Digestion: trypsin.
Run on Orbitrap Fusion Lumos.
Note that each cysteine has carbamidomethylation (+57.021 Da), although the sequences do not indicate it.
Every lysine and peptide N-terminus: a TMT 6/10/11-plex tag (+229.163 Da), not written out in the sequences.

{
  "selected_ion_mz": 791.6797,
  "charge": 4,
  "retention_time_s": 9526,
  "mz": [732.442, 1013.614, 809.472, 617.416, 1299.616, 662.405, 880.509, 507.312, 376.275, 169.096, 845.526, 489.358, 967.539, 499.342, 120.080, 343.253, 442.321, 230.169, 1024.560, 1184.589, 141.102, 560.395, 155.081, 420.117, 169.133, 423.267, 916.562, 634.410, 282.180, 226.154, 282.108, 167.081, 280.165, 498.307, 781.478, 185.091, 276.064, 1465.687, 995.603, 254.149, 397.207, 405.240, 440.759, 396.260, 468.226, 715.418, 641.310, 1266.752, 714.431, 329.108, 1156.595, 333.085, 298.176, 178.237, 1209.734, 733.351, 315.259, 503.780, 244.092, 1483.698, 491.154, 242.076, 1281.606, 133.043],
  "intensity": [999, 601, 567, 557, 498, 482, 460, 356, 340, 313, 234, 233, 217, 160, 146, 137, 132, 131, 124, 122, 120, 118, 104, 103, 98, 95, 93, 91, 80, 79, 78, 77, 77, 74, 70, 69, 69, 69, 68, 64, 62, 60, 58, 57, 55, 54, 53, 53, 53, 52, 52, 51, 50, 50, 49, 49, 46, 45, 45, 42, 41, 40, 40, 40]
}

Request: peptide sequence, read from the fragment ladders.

The precursor ion (m/z 791.6797, charge 4+) has a neutral mass of 3162.690 Da.

Beginning at water plus a proton (19.018), read the y ions from the C-terminus:
y1 376.275: +357.257 = K(+229.16)
y2 489.358: +113.083 = L/I
y3 560.395: +71.037 = A
y4 617.416: +57.021 = G
y5 732.442: +115.026 = a gap consistent with D
y6 845.526: +113.084 = L/I
y7 916.562: +71.036 = A
y8 1013.614: +97.052 = P
y10 1209.734: +196.120 = maybe P + V; order not shown
y11 1266.752: +57.018 = G
Interval from the last y ion to the full peptide (MH+): 1896.94 = an unassigned stretch

Beginning at a proton (1.007), read the b ions from the N-terminus:
b1 343.253: +342.246 = L/I with the terminal +229.16
b2 442.321: +99.068 = V
b3 499.342: +57.021 = G
b4 662.405: +163.063 = Y
b5 809.472: +147.067 = F
b6 880.509: +71.037 = A
b7 967.539: +87.030 = S
b8 1024.560: +57.021 = G
b9 1184.589: +160.029 = C(+57.02)
b10 1299.616: +115.027 = D
b12 1483.698: +184.082 = maybe P + S; order not shown

Between the cleavages of b 1483.698 and y 1266.752, by the precursor mass: 414.25 = an unassigned stretch

These steps get as far as LVGYFASGCD<gap 184.082><gap 414.25>G<gap 196.120>PAL<gap 115.026>GALK, leaving the gaps open. I and L are not distinguished.

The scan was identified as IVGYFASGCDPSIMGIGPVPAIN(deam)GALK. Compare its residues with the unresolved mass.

184.082 Da is PS, whose residues add up to 184.085.
414.25 Da is IMGI, whose residues add up to 414.230.
196.120 Da is PV, whose residues add up to 196.121.
115.026 Da is N(deam), whose residues add up to 115.027.
The peptide's calculated mass is 3162.686 Da.

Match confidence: 99%
Matched peaks:
732.442: y5+
1013.614: y8+
809.472: b5+
617.416: y4+
1299.616: b10+
662.405: b4+
880.509: b6+
507.312: y8++
376.275: y1+
169.096: internal PA
845.526: y6+
489.358: y2+
967.539: b7+
499.342: b3+
120.080: immonium F
343.253: b1+
442.321: b2+
230.169: intact tag
1024.560: b8+
1184.589: b9+
141.102: internal PA-CO
560.395: y3+
155.081: internal GP
420.117: internal SGCD
423.267: y6++
916.562: y7+
634.410: a4+
282.180: internal PAI
167.081: internal PS-H2O
280.165: internal PSI-H2O
781.478: a5+
185.091: internal PS
276.064: internal CD
1465.687: b12-H2O+
254.149: internal GPV
397.207: internal PAIN(deam)
715.418: y5-NH3+
1266.752: y11+
1156.595: a9+
333.085: internal GCD
298.176: internal PSI
1209.734: y10+
315.259: a1+
244.092: internal N(deam)GA
1483.698: b12+
1281.606: b10-H2O+
133.043: immonium C(cam)